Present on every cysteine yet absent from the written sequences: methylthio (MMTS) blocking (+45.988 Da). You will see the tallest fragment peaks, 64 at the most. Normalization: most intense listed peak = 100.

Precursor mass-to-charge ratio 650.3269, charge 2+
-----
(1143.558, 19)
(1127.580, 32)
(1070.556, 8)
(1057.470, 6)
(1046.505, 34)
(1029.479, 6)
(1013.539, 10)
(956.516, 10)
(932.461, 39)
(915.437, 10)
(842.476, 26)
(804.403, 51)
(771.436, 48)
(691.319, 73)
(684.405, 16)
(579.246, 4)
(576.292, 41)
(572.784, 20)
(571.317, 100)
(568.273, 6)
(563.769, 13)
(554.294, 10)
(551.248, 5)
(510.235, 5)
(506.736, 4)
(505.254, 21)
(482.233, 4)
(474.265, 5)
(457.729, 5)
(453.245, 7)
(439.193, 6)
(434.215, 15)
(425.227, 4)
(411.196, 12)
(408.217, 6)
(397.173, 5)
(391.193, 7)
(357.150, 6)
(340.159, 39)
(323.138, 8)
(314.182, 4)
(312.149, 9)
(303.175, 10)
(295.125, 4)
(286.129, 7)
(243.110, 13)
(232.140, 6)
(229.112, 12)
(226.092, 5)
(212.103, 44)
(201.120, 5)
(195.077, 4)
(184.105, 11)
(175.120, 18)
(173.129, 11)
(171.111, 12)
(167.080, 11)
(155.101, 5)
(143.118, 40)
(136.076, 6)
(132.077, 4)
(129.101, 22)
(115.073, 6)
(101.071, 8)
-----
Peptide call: GVPNQLDAAMAGR - 0.99
Chemical formula: C53H90N18O18S; Calculated monoisotopic mass: 1298.6401 Da; Precursor error: -0.7 ppm; Backbone bonds with an ion: 11 of 12; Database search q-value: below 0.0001; Taxon: Gallus gallus; Measured neutral mass: 1298.639 Da; Order not shown by the fragments: G1-V2
Annotation: 101.071 -> Imm-Q | 129.101 -> a2 | 175.120 -> y1 | 232.140 -> y2 | 303.175 -> y3 | 340.159 -> PNQ internal | 434.215 -> y4 | 453.245 -> PNQL internal | 457.729 -> y9-H2O++ | 505.254 -> y5 | 563.769 -> y11-NH3++ | 568.273 -> PNQLD internal | 576.292 -> y6 | 691.319 -> y7 | 804.403 -> y8 | 915.437 -> y9-NH3 | 932.461 -> y9 | 1029.479 -> y10-NH3 | 1046.505 -> y10 | 1143.558 -> y11
Looks chimeric with: GIGGGNASIPGIER, charge 2, m/z 649.35; its peaks: 171.111 -> b2 | 474.265 -> y4 | 571.317 -> y5 | 684.405 -> y6 | 771.436 -> y7 | 842.476 -> y8 | 956.516 -> y9 | 1013.539 -> y10 | 1070.556 -> y11 | 1127.580 -> y12

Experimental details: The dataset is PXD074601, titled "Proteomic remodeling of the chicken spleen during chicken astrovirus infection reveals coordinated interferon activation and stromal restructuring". The origin of the sample is Gallus gallus. The sample: strain: specific-pathogen-free White Leghorn; material: spleen; time: 4 days post-infection. Enzyme used for proteolysis: trypsin. The instrument was Q Exactive.